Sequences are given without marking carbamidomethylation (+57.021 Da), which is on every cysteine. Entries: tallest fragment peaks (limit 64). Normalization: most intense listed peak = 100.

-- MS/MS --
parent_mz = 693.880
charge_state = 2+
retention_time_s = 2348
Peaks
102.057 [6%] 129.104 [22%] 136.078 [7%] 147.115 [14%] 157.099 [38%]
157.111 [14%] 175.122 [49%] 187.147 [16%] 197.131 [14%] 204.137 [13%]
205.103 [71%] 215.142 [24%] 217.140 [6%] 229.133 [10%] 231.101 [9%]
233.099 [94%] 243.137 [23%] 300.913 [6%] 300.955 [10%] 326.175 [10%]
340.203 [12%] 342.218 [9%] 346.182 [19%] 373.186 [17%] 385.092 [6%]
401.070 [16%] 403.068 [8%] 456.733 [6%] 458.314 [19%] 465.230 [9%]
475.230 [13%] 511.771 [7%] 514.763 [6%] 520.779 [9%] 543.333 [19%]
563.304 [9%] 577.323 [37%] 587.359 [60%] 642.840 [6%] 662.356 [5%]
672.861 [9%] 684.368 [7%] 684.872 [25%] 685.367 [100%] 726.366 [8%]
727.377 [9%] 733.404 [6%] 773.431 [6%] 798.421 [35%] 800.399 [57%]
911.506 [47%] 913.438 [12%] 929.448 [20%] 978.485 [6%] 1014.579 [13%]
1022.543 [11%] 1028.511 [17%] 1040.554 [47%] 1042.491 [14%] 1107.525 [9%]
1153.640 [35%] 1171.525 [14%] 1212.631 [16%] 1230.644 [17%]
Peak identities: b7 685.367 | y5 587.359 | b8 800.399 | y1 175.122 | precursor-H2O^2 684.872 | b9 929.448 | y4 458.314 | y12 1230.644 | b10 1028.511 | b3 373.186 | b12 1212.631 | y1-H2O 157.111 | y10 1014.579 | y2-NH3 229.133 | b9^2 465.230 | y3-NH3 342.218 | y11-H2O^2 563.304 | y6-H2O 684.368 | b10^2 514.763 | y7 773.431 | E immonium 102.057
Top candidate: RSEAAVADEVLAR
Estimated probability: 0.99
Modifications: none | Formula: C57H99N19O21 | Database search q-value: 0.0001 | Source protein: Amino acid ABC transporter substrate-binding protein (RAK27_16340, A0AAW9JXA4) | Residues the ladder does not order: S2-E3, A4-V6, L11-A12

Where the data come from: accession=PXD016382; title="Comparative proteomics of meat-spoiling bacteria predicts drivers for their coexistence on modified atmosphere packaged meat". Sample details: material: bacterial cells; medium: meat simulation medium; time: exponential growth phase. The digest was prepared with trypsin. The measurements used Q Exactive HF-X as the mass spectrometer and HCD for fragmentation.